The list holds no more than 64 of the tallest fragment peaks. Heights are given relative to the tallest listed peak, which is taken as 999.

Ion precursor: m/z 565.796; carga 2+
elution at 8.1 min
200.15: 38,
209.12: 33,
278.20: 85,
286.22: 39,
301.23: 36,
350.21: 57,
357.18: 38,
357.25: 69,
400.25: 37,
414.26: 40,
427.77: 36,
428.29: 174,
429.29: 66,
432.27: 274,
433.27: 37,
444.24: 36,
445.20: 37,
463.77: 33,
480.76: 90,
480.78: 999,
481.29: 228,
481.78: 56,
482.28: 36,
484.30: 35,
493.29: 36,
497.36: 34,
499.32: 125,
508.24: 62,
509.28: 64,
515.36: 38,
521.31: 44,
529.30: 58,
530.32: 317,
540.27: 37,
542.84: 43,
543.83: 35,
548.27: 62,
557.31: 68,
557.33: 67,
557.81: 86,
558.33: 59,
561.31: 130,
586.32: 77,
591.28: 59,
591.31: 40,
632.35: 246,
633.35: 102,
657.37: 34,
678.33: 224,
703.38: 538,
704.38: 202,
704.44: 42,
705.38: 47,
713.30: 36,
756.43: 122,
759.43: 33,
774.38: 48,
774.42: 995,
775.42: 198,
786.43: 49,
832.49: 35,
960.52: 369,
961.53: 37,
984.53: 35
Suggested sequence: AVK[+58.0055]AAAEGPMK (75%)
Fragment matches:
  278.20 y2 +MK
  432.27 y4 +GP
  561.31 y5 +E
  632.35 y6 +A
  703.38 y7 +A
  774.42 y8 +A
  960.52 y9 +K[+58.0055]
  480.78 y9^2
  530.32 y10^2 +V
  428.29 b4
  499.32 b5 +A
  756.43 b8 +AEG
  984.53 b10 +PM
  414.26 y4-H2O
  481.29 b5-H2O
  400.25 a4
  429.29 b4 isotope
  433.27 y4 isotope
  633.35 y6 isotope
  704.38 y7 isotope
  775.42 y8 isotope
  961.53 y9 isotope

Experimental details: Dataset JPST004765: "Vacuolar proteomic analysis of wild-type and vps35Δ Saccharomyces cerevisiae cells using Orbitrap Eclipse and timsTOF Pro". organism=Saccharomyces cerevisiae. Recorded for this sample: strain: BY4741; material: isolated vacuoles; genotype: vps35 deletion; time: stationary phase. The proteins were cleaved with trypsin. Expect fragment mass errors of up to 0.5 m/z.